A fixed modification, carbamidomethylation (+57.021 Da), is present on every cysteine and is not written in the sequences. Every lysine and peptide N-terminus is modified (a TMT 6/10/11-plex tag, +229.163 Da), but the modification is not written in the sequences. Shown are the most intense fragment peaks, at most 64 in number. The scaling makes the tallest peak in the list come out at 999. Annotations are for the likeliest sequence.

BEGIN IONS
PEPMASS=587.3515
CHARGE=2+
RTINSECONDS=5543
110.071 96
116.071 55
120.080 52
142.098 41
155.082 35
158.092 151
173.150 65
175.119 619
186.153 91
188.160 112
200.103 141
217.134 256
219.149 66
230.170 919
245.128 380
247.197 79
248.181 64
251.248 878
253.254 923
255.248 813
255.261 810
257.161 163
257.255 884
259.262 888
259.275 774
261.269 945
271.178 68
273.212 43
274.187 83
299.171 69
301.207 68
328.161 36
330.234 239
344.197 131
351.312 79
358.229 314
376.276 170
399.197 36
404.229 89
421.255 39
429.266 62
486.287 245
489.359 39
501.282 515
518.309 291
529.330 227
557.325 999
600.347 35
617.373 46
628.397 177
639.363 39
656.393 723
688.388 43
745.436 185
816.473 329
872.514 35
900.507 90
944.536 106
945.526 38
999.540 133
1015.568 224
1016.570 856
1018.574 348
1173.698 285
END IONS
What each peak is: 557.325 (b4), 230.170 (whole tag), 656.393 (b5), 175.119 (y1), 501.282 (y4-NH3), 816.473 (y8), 358.229 (b1), 518.309 (y4), 1173.698 (precursor), 486.287 (b3), 330.234 (a1), 529.330 (a4), 745.436 (y7), 628.397 (a5), 257.161 (y2-NH3), 158.092 (y1-NH3), 200.103 (int(AGA)), 344.197 (int(VPF)), 900.507 (b7), 404.229 (y3-NH3), 274.187 (y2), 299.171 (int(AGAV)), 429.266 (b2), 120.080 (Imm-F), 617.373 (y5), 639.363 (b5-NH3), 421.255 (y3), 872.514 (a7), 600.347 (y5-NH3)
Candidate: QAGAVPFVR (prob. 99%)
Chemical formula: C51[13C]4H89N14[15N]O13; Theoretical neutral mass: 1172.6869 Da; Error: +1.3 ppm; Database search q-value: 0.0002; From protein: fatty acid amide hydrolase (MGAL_10B052850, A0A8B6CGZ5); Residues the ladder does not order: none

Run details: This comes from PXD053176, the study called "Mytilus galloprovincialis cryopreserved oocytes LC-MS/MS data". Derived from Mytilus galloprovincialis. Experimental condition: material: oocytes; multiplexed conditions: seawater control, DMSO 1.5 M, ethylene glycol 1.5 M, each cryoprotectant with flash freezing or monitored slow freezing; fraction: 6. Proteolysis was carried out with trypsin. Acquisition was done on LTQ Orbitrap Elite.